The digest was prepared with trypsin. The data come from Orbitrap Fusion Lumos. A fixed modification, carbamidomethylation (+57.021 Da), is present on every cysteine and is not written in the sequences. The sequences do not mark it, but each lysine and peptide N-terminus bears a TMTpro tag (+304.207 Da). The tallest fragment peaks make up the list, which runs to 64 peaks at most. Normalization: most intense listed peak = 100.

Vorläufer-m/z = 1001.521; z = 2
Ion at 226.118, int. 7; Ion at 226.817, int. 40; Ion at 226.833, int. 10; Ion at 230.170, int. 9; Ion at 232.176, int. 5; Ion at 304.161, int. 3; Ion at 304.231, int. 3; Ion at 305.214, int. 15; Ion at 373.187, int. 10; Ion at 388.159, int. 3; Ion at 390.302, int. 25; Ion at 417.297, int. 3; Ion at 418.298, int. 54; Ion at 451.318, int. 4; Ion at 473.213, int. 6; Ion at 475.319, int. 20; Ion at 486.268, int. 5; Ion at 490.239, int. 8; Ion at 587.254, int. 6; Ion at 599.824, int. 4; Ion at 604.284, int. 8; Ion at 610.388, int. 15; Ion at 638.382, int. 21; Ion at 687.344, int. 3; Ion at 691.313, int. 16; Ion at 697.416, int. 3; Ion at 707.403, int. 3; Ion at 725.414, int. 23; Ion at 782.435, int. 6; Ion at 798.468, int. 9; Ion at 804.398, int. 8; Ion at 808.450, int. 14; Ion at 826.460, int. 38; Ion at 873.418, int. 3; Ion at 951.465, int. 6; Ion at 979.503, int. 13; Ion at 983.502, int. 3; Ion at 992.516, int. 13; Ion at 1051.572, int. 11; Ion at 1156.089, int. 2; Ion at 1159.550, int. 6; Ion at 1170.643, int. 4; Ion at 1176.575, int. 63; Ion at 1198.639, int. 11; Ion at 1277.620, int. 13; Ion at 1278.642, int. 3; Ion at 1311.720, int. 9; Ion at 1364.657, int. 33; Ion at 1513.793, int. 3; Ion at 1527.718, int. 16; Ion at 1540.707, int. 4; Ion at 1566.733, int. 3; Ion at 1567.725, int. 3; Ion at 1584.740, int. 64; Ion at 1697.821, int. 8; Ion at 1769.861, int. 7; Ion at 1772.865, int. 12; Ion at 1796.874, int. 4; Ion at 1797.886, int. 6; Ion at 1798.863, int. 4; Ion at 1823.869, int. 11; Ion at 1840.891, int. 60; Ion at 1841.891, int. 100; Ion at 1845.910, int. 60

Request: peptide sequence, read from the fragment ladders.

With m/z 1001.521 and charge 2+, the precursor has a neutral mass of 2001.027 Da.

From a start of water plus a proton (19.018), the y ions read from the C-terminal end:
y2 304.161: +285.143 = a gap that could be E + R, or V + W
y3 490.239: +186.078 = W
y4 604.284: +114.045 = N
y5 691.313: +87.029 = S
y6 804.398: +113.085 = L/I
y7 951.465: +147.067 = F
y9 1176.575: +225.110 = a gap that could be P + Q
y10 1277.620: +101.045 = T
y11 1364.657: +87.037 = S
y12 1527.718: +163.061 = Y
y13 1584.740: +57.022 = G
From the end of the y ladder to the whole peptide (MH+): 417.29 = L/I with the terminal +304.21

b ladder, starting at 1.007 for a proton, read from the N-terminus:
b1 418.298: +417.291 = L/I with the terminal +304.21
b2 475.319: +57.021 = G
b3 638.382: +163.063 = Y
b4 725.414: +87.032 = S
b5 826.460: +101.046 = T
b7 1051.572: +225.112 = a gap that could be P + Q
b8 1198.639: +147.067 = F
b9 1311.720: +113.081 = L/I

Result: LGYST[225.112]FLSNW[285.143], incomplete where a mass is shown. L = Leu or Ile.

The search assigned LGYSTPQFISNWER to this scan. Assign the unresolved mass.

225.112 = PQ (calculated 225.111)
285.143 = ER (calculated 285.144)
The peptide's calculated mass is 2001.028 Da.

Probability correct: 0.99
Fragment assignments:
y2 +ER	304.161
y3 +W	490.239
y4 +N	604.284
y5 +S	691.313
y6 +I	804.398
y7 +F	951.465
y9 +PQ	1176.575
y10 +T	1277.620
y11 +S	1364.657
y12 +Y	1527.718
y13 +G	1584.740
b1 +L	418.298
b2 +G	475.319
b3 +Y	638.382
b4 +S	725.414
b5 +T	826.460
b7 +PQ	1051.572
b8 +F	1198.639
b9 +I	1311.720
y3-NH3	473.213
y4-NH3	587.254
y9-NH3	1159.550
y13-H2O	1566.733
y13-NH3	1567.725
b4-H2O	707.403
b5-H2O	808.450
a1	390.302
a3	610.388
a4	697.416
a5	798.468
a8	1170.643
precursor-H2O 2+	992.516
internal-PQ	226.118
internal-PQF	373.187
internal-SNW	388.159
internal-PQFI	486.268
internal-PQFISN	687.344
tag ion	305.214